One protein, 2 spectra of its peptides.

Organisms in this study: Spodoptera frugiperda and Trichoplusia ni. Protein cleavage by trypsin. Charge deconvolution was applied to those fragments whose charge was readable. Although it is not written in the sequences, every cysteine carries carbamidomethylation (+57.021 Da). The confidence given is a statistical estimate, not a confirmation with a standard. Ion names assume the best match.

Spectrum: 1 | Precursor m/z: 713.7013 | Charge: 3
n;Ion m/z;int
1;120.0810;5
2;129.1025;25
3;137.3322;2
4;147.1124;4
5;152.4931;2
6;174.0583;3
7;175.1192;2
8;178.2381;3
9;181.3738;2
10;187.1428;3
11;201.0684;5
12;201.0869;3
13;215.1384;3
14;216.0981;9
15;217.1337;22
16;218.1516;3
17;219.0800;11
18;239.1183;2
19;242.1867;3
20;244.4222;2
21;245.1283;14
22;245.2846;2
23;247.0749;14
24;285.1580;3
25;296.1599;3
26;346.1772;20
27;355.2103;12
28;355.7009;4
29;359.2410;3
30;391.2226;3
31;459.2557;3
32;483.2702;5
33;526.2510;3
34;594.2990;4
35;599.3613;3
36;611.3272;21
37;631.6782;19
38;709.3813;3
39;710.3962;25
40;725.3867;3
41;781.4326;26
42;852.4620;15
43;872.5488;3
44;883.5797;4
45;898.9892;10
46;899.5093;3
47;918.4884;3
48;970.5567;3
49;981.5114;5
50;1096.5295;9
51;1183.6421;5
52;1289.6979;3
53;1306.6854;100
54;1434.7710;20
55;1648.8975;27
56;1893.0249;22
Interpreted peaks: y1 +K at 147.1124 | y2 +A at 218.1516 | y3 +H at 355.2103 | y4 +Q at 483.2702 | y5 +Q at 611.3272 | y6 +V at 710.3962 | y6 2+ at 355.7009 | y7 +A at 781.4326 | y7 2+ at 391.2226 | y8 +A at 852.4620 | y9 +E at 981.5114 | y10 +D at 1096.5295 | y12 +PL at 1306.6854 | y13 +K at 1434.7710 | y15 +TI at 1648.8975 | y17 +PF at 1893.0249 | y17 3+ at 631.6782 | b2 +MD at 247.0749 | y1-H2O at 129.1025 | y5-NH3 at 594.2990 | y13-NH3 2+ at 709.3813 | a2 at 219.0800 | TI-CO internal at 187.1428 | EA internal at 201.0869 | TI internal at 215.1384 | PF-CO internal at 217.1337 | IK internal at 242.1867 | PF internal at 245.1283 | PFT internal at 346.1772 | PLDEA internal at 526.2510 | imm. F at 120.0810
Leading candidate: MDPFTIKPLDEAAVQQHAK
P(correct): 0.99
Runners-up: none

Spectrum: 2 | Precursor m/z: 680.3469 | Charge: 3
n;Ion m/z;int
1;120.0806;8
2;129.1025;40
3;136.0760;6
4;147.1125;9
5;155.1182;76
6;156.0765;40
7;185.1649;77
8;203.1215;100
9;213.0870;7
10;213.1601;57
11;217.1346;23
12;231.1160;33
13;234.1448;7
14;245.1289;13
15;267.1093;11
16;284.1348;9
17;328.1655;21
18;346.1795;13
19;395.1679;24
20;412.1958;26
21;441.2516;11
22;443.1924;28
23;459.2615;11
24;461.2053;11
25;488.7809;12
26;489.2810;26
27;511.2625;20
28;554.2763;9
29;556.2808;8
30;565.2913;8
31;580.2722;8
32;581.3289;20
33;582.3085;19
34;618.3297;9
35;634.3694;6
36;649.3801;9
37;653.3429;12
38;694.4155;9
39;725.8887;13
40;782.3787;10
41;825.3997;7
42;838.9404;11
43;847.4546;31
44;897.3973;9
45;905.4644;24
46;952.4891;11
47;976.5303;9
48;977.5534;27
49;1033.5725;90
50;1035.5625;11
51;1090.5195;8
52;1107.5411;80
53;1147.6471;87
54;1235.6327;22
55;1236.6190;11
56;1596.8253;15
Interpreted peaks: y1 +H at 156.0765 | y2 +Q at 284.1348 | y3 +Q at 412.1958 | y4 +V at 511.2625 | y5 +A at 582.3085 | y6 +A at 653.3429 | y7 +E at 782.3787 | y8 +D at 897.3973 | y10 +PL at 1107.5411 | y10 2+ at 554.2763 | y11 +K at 1235.6327 | y11 2+ at 618.3297 | y14 +FTI at 1596.8253 | y15 2+ +P at 847.4546 | b2 +VM at 231.1160 | b4 +DP at 443.1924 | y2-NH3 at 267.1093 | y3-NH3 at 395.1679 | y10-NH3 at 1090.5195 | y15-NH3 2+ at 838.9404 | a2 at 203.1215 | DP internal at 213.0870 | PF-CO internal at 217.1346 | PF internal at 245.1289 | PFTI internal at 459.2615 | DPFT internal at 461.2053 | imm. F at 120.0806
Leading candidate: VMDPFTIKPLDEAAVQQH
P(correct): 0.99
Runners-up: none

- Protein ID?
  transketolase (LOC113499721, A0A7E5W6G7, Trichoplusia ni).

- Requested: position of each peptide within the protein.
  VMDPFTIKPLDEAAVQQH (531-548), MDPFTIKPLDEAAVQQHAK (532-550).

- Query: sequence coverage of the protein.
  The coverage comes to 20 of 622 residues, or 3%.